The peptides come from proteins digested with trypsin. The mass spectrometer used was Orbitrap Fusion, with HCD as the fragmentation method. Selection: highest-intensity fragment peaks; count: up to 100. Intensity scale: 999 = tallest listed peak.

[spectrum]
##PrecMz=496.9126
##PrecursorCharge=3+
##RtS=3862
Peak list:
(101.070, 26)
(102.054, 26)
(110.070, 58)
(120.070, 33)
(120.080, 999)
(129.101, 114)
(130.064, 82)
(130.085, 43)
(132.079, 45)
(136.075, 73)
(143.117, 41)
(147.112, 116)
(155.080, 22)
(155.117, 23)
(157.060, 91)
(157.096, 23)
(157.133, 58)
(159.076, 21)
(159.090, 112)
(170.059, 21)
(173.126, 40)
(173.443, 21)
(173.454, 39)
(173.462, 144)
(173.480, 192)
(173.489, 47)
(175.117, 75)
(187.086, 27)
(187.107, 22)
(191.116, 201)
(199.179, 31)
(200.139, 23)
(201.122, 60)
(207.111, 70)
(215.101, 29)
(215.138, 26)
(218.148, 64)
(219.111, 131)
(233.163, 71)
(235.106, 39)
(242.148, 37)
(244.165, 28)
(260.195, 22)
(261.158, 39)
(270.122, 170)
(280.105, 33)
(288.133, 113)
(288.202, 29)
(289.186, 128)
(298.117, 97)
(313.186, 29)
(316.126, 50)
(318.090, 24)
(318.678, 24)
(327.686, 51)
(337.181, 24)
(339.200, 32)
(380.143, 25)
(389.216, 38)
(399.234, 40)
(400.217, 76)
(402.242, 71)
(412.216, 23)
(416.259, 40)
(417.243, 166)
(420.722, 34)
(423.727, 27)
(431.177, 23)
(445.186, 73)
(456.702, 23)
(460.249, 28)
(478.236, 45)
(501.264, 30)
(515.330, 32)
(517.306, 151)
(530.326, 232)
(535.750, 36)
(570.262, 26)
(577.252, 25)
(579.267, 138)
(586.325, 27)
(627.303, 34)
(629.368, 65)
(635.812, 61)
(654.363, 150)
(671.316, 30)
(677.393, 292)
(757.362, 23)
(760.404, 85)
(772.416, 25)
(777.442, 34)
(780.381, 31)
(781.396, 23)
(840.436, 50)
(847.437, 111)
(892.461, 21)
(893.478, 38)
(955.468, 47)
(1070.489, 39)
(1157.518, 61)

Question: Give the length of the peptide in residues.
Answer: It has 12 residues.

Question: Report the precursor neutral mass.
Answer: 1487.716 Da; that is (m/z − 1.00728) times 3.

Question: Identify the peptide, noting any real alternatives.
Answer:
1) FALSDDWHTQLR (confidence 99%)

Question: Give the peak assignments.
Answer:
175.117,y1
288.202,y2
416.259,y3
517.306,y4
654.363,y5
327.686,y5^2
840.436,y6
420.722,y6^2
955.468,y7
478.236,y7^2
1070.489,y8
535.750,y8^2
1157.518,y9
579.267,y9^2
635.812,y10^2
671.316,y11^2
219.111,b2
399.234,y3-NH3
318.678,y5-H2O^2
412.216,y6-NH3^2
570.262,y9-H2O^2
627.303,y10-NH3^2
191.116,a2
318.090,int SDD
431.177,int LSDD
101.070,Imm-Q
110.070,Imm-H
120.080,Imm-F
159.090,Imm-W
Likely interfering peptide: EWFLQAAK (2+), giving y1 147.112, y2 218.148, y3 289.186, b2 316.126, y4 417.243, y5 530.326, y6 677.393